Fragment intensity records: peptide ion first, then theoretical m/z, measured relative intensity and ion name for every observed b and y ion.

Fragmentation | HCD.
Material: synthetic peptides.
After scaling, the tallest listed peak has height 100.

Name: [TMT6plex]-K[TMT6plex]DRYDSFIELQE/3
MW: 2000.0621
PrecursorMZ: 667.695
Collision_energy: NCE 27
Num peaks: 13
148.060 15 y1
276.119 17 y2
351.731 4 b2^2
389.203 5 y3
518.246 1 y4
568.827 15 b5^2
612.343 2 b6^2
685.877 14 b7^2
702.455 1 b2
742.419 23 b8^2
806.940 100 b9^2
863.482 46 b10^2
927.512 10 b11^2

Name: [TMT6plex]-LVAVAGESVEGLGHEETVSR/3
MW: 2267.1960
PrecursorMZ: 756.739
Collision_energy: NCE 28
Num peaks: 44
175.119 13 y1
262.151 15 y2
343.254 12 b1
361.219 7 y3
429.209 39 y7^2
442.323 12 b2
457.720 46 y8^2
462.267 18 y4
513.360 16 b3
514.262 17 y9^2
542.773 71 y10^2
591.310 24 y5
607.294 33 y11^2
612.428 53 b4
656.828 15 y12^2
683.465 45 b5
700.344 27 y13^2
720.352 38 y6
740.487 29 b6
774.933 20 b14^2
793.376 8 y15^2
828.895 6 y16^2
839.454 16 b15^2
857.411 36 y7
869.529 41 b7
878.429 4 y17^2
903.975 13 b16^2
913.948 8 y18^2
914.433 100 y8
954.499 9 b17^2
956.561 36 b8
963.482 6 y19^2
1004.033 3 b18^2
1027.517 12 y9
1047.549 3 b19^2
1055.630 10 b9
1084.538 49 y10
1184.672 17 b10
1213.581 40 y11
1241.694 21 b11
1312.649 6 y12
1354.778 8 b12
1399.681 5 y13
1411.799 8 b13

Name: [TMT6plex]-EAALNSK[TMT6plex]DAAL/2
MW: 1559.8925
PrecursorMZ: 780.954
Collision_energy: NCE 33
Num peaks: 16
359.213 22 b1
430.250 13 b2
501.287 16 b3
586.856 14 b7^2
614.371 11 b4
644.369 100 b8^2
679.888 34 b9^2
715.406 51 b10^2
728.414 8 b5
746.461 3 y5
815.446 3 b6
833.493 6 y6
947.536 8 y7
1060.620 7 y8
1131.657 7 y9
1202.694 9 y10

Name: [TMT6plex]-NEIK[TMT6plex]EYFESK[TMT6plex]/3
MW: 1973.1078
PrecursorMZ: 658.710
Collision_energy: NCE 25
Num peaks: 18
344.213 14 b1
376.276 16 y1
463.308 44 y2
472.302 29 b4^2
473.256 35 b2
536.824 93 b5^2
586.340 11 b3
592.350 33 y3
618.355 100 b6^2
691.890 47 b7^2
694.895 26 y7^2
739.419 41 y4
751.437 52 y8^2
756.411 66 b8^2
799.927 11 b9^2
815.958 20 y9^2
902.482 36 y5
1031.525 8 y6

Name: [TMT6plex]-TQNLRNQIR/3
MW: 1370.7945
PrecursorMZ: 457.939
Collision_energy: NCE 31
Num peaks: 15
175.119 52 y1
288.203 4 y2
331.218 4 b1
400.248 4 y6^2
416.262 4 y3
421.756 8 b5^2
457.270 100 y7^2
459.276 9 b2
478.777 11 b6^2
521.299 5 y8^2
530.305 17 y4
542.807 38 b7^2
573.319 18 b3
599.349 19 b8^2
686.403 3 b4

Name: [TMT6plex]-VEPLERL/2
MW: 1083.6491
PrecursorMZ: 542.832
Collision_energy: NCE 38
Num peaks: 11
132.102 10 y1
288.203 33 y2
329.239 33 b1
417.246 4 y3
458.281 100 b2
477.285 35 b6^2
555.334 23 b3
627.382 60 y5
668.418 45 b4
756.425 18 y6
797.461 37 b5

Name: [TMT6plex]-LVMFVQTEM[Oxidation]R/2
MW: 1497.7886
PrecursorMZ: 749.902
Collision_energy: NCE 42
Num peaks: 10
175.119 51 y1
322.154 6 y2
343.254 100 b1
442.323 66 b2
573.363 59 b3
720.432 54 b4
819.500 25 b5
947.559 9 b6
1048.606 4 b7
1177.649 2 b8

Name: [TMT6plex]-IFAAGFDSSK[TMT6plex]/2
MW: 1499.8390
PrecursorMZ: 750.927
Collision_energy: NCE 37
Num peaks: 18
343.254 100 b1
376.276 31 y1
463.308 21 y2
490.323 69 b2
550.340 94 y3
561.360 63 b3
632.397 34 b4
665.367 24 y4
689.418 21 b5
812.435 12 y5
836.487 9 b6
869.457 42 y6
940.494 37 y7
951.514 36 b7
1011.531 31 y8
1038.546 6 b8
1125.578 4 b9
1158.599 47 y9

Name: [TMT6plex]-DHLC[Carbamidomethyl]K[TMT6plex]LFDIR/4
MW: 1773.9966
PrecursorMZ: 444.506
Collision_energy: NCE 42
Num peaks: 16
175.119 30 y1
241.632 13 b2^2
288.203 100 y2
298.174 3 b3^2
345.197 60 b1
371.548 6 b5^3
378.189 5 b4^2
403.230 3 y3
409.242 1 b6^3
482.256 54 b2
510.824 2 y6^2
550.298 4 y4
556.818 2 b5^2
590.839 3 y7^2
595.340 7 b3
663.382 3 y5

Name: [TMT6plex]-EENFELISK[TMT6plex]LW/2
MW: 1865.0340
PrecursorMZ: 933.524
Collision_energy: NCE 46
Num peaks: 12
359.213 41 b1
488.255 40 b2
602.298 57 b3
675.439 5 y3
749.367 40 b4
762.471 12 y4
875.555 4 y5
878.409 100 b5
988.639 3 y6
991.493 35 b6
1104.578 10 b7
1191.609 5 b8

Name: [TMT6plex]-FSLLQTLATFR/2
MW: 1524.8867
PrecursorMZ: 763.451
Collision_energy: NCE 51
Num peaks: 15
175.119 65 y1
322.187 13 y2
377.239 52 b1
423.235 6 y3
464.271 95 b2
494.272 7 y4
577.355 100 b3
607.356 5 y5
690.439 55 b4
708.404 3 y6
818.497 22 b5
836.462 1 y7
919.545 5 b6
949.547 2 y8
1149.663 1 y10

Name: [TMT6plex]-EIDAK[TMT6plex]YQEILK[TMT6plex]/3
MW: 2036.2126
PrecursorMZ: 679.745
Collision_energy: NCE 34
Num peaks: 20
359.213 32 b1
376.276 41 y1
472.297 10 b2
489.360 32 y2
508.313 25 b5^2
587.324 79 b3
589.845 20 b6^2
602.444 23 y3
653.874 29 b7^2
658.361 5 b4
690.437 8 y7^2
718.395 62 b8^2
725.955 100 y8^2
731.486 21 y4
774.937 29 b9^2
783.469 16 y9^2
831.479 20 b10^2
840.011 21 y10^2
859.545 13 y5
1022.608 11 y6

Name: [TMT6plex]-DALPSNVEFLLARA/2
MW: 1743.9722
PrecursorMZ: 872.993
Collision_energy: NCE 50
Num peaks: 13
246.156 6 y2
317.193 3 y3
345.197 100 b1
416.234 46 b2
430.277 3 y4
529.318 36 b3
543.361 1 y5
690.430 3 y6
713.403 4 b5
827.446 11 b6
926.514 2 b7
1055.557 2 b8
1216.668 1 y11